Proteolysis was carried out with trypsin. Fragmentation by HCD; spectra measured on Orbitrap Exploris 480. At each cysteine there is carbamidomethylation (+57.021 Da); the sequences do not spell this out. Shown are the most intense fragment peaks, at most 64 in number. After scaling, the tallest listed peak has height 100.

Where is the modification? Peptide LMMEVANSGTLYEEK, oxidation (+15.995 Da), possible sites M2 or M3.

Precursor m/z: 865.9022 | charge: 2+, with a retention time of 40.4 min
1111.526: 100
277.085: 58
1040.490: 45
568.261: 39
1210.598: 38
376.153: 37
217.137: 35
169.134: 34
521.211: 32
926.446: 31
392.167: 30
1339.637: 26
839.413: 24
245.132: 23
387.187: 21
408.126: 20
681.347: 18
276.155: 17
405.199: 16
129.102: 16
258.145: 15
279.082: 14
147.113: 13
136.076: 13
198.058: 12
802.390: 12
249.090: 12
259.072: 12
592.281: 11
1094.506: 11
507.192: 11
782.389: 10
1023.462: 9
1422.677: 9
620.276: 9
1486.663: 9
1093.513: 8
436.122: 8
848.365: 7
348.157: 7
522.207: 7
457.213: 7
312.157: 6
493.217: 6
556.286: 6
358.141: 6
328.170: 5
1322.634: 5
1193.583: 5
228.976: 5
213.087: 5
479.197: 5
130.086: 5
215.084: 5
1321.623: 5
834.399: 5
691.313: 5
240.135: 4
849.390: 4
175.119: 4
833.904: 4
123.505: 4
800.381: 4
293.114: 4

So it is M3: LMM(+15.99)EVANSGTLYEEK. Compatible with b2 at 245.132 and y13 at 1486.663: M3. Not compatible: M2.

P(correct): 99%
Peak identities: 147.113 [y1 +K]; 276.155 [y2 +E]; 405.199 [y3 +E]; 568.261 [y4 +Y]; 681.347 [y5 +L]; 782.389 [y6 +T]; 839.413 [y7 +G]; 926.446 [y8 +S]; 1040.490 [y9 +N]; 1111.526 [y10 +A]; 1210.598 [y11 +V]; 1339.637 [y12 +E]; 1486.663 [y13 +M(+15.99)]; 245.132 [b2 +LM]; 392.167 [b3 +M(+15.99)]; 521.211 [b4 +E]; 620.276 [b5 +V]; 691.313 [b6 +A]; 129.102 [y1-H2O]; 130.086 [y1-NH3]; 258.145 [y2-H2O]; 387.187 [y3-H2O]; 1023.462 [y9-NH3]; 1093.513 [y10-H2O]; 1094.506 [y10-NH3]; 1321.623 [y12-H2O]; 1422.677 [y13-CH4SO]; 328.170 [b3-CH4SO]; 457.213 [b4-CH4SO]; 217.137 [a2]; 493.217 [a4]; 592.281 [a5]; 833.904 [precursor-CH4SO²⁺]; 249.090 [M(+15.99)E-CO internal]; 259.072 [M(+15.99)E-H2O internal]; 277.085 [M(+15.99)E internal]; 279.082 [MM(+15.99) internal]; 293.114 [YE internal]; 358.141 [M(+15.99)EV-H2O internal]; 376.153 [M(+15.99)EV internal]; 408.126 [MM(+15.99)E internal]; 507.192 [MM(+15.99)EV internal]; 136.076 [immonium Y]; 834.399 [precursor-CH4SO²⁺ 13C]; 1322.634 [y12-H2O 13C]